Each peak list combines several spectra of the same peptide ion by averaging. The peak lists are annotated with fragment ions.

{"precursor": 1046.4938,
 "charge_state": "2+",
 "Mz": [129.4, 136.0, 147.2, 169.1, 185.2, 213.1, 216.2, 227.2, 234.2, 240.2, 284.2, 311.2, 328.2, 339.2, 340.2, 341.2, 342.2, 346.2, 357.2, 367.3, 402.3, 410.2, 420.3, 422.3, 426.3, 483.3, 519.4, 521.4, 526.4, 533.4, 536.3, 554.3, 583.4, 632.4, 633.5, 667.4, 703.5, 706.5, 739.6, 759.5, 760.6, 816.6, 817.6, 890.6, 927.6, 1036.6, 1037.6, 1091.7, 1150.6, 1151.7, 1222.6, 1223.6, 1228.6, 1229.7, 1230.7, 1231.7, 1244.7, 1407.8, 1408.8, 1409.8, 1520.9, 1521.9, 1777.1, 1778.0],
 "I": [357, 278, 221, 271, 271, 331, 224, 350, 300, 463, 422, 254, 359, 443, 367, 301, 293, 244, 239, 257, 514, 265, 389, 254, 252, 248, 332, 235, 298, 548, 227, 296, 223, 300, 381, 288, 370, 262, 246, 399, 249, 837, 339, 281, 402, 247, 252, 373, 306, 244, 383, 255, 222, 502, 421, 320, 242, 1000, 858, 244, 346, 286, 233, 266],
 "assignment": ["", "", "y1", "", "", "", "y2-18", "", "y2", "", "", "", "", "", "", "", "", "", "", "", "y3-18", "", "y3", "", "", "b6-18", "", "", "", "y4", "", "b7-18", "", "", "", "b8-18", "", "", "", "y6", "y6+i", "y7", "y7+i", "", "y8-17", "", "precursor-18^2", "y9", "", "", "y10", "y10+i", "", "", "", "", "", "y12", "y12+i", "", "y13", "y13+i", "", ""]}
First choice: GSSGPDAIGQMFQGPELWSK
Confidence: 99%
Elemental formula: C92H138N24O30S
Monoisotopic mass: 2090.9731 Da
Order not fixed by the main ion series: G1-A7, G9-Q10, F12-Q13, P15-E16

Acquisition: The sample was sourced from Zea mays. Precursors were fragmented using HCD. The fragment scans are low resolution (about ±0.5 m/z).